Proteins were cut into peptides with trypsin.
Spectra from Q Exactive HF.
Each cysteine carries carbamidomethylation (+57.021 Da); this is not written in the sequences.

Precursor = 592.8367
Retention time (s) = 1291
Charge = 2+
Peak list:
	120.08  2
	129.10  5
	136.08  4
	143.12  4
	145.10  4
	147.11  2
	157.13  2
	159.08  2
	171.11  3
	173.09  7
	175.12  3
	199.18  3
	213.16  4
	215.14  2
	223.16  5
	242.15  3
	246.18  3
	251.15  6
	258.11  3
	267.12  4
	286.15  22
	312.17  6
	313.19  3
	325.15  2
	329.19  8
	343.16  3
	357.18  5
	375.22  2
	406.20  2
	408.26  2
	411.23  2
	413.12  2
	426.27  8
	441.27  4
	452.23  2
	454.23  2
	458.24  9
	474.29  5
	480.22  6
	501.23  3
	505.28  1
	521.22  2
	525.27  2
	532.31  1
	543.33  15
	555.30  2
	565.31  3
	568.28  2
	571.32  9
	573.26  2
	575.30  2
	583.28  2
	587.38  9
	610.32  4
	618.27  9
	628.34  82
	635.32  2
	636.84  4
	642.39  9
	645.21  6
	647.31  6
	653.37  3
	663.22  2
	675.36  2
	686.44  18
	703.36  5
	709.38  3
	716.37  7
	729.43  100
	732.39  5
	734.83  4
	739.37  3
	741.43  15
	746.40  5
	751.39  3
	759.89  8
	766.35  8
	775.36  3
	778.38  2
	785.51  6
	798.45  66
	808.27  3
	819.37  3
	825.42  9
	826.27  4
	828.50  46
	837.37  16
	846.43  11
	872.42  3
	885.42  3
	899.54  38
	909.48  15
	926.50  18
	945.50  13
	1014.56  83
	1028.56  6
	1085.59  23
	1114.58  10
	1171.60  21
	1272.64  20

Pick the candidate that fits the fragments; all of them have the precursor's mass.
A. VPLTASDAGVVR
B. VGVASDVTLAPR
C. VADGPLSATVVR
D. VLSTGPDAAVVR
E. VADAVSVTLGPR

E; VADAVSVTLGPR.

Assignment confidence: confident, 99%
Fragment matches: y_7 729.43 | y_10 1014.56 | y_8 828.50 | y_9 899.54 | y_11 1085.59 | y_5 543.33 | y_6 642.39 | y_3-NH3 312.17 | b_4 357.18 | a_2 143.12 | b_2 171.11 | int(ADA) 258.11 | y_1 175.12 | y_6-NH3 2+ 313.19 | b_6-H2O 525.27